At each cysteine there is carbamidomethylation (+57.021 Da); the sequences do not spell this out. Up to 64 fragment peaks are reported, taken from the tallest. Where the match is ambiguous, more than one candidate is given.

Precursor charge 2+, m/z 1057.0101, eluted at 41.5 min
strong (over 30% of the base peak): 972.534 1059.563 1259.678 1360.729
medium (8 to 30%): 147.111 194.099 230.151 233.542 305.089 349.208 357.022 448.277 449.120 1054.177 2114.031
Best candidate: GYDSCGITSISPEGQLVTTK (prob. 90%)
PTMs: only the fixed ones
Chemical formula: C89H145N23O34S
Theoretical neutral mass: 2112.0045 Da
Mass error: +0.5 ppm
Backbone bonds with an ion: 7 of 19
Taxon: Toxoplasma gondii
Observed mass: 2112.006 Da
Residues whose order the peaks leave open: G1-I7, S9-I10, P12-L16
Explained peaks: y1 = 147.111; y2-H2O = 230.151; internal-SCG = 305.089; y3 = 349.208; y4 = 448.277; y9 = 972.534; y10 = 1059.563; y12 = 1259.678; y13 = 1360.729

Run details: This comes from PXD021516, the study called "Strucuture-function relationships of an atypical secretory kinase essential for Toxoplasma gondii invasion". Species sampled: Toxoplasma gondii GT1. The protease used was trypsin. These spectra were measured on Q Exactive Plus.